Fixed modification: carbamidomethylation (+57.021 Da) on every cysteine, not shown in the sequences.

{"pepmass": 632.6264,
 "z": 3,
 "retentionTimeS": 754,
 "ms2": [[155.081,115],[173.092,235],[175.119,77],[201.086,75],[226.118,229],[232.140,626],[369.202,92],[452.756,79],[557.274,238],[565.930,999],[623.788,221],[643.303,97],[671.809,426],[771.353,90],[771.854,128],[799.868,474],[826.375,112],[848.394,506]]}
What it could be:
  AEPGAQGGDAAGDRQAPDGR, very likely
Formula: C74H118N28O31; Precursor error: +2.9 ppm; Intensity explained: 87%; Cleavages seen: 7 of 19; Protein's organism: Frankia alni; Residues whose order the peaks leave open: A1-E2, A5-Q6, G7-D9, A10-D18
Interpreted peaks: 565.930 y18+++, 232.140 y2, 848.394 y18++, 799.868 y17++, 671.809 y14++, 557.274 y11++, 173.092 a2, 226.118 internal-PGA, 771.854 y16++ isotope, 155.081 internal-PG, 771.353 y16++, 175.119 y1, 201.086 b2

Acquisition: The sample comes from Frankia alni ACN14a. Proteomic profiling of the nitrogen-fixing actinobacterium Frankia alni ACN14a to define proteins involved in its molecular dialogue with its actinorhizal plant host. Conditions of this sample: strain: ACN14a. Protein digestion was performed with trypsin. Spectra were acquired on Q Exactive.